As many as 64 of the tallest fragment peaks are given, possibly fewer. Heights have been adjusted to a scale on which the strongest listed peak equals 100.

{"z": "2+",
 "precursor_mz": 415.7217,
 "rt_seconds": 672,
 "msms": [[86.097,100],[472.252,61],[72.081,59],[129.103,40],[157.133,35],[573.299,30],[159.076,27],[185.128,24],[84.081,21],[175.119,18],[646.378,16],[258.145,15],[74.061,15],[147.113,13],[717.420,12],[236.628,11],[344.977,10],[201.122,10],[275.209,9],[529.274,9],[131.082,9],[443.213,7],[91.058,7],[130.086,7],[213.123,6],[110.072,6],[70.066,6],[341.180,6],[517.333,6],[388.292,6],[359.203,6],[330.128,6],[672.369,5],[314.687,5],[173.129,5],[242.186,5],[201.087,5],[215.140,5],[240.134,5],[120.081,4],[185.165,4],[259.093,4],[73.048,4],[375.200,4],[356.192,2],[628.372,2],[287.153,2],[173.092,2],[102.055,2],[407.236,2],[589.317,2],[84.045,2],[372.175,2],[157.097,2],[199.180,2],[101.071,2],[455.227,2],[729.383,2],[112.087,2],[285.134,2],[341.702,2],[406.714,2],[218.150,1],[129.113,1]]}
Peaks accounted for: y(1) +R (175.119), y(3) +AE (375.200), y(4) +P (472.252), y(4)²⁺ (236.628), y(5) +T (573.299), y(5)²⁺ (287.153), y(6) +V (672.369), y(7) +G (729.383), b(2) +TG (159.076), b(3) +V (258.145), y(4)-NH3 (455.227), y(7)-H2O²⁺ (356.192), b(3)-H2O (240.134), b(4)-H2O (341.180), a(1) (74.061), a(2) (131.082), p-H2O²⁺ (406.714), Imm-P (70.066), Imm-V (72.081), Imm-E-H2O (84.045), Imm-E (102.055), Imm-R-NH3 (112.087), Imm-R (129.113)
Call: TGVTPAER
Match confidence: 0.99
Also possible: -
Modified residues: none
Explained intensity: 41%
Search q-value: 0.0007
Order not shown by the fragments: A6-E7

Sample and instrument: Digest: trypsin. The mass spectrometer used for acquisition was Q Exactive HF.